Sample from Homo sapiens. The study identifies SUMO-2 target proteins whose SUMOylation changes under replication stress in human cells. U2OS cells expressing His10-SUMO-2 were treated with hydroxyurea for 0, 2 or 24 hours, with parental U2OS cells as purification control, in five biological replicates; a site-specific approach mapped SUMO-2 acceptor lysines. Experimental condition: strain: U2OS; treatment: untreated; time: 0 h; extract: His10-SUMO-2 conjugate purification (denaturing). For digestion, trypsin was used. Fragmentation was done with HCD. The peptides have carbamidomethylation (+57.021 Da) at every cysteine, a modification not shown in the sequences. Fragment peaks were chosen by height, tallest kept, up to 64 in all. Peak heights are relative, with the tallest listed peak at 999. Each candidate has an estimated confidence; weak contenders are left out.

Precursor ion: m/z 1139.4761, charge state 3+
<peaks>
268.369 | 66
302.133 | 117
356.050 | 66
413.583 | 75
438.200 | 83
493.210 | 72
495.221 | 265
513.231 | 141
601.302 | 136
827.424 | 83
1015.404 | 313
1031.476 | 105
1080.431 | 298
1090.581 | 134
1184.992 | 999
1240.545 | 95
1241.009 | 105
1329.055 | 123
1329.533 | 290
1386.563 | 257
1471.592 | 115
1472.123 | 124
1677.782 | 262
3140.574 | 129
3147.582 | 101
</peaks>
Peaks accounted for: 1184.992 -> y21++, 1015.404 -> y18++, 1386.563 -> y24++, 513.231 -> b6-H2O, 1329.055 -> y23++, 1471.592 -> y26++, 1240.545 -> b12-NH3, 493.210 -> y4
Peptide matches:
#1 ELGSSGLDCQPLESQGESAEGMSQRCEECGK selected as M+1 - 60%
Observed mass: 3415.406 Da (M+1 peak)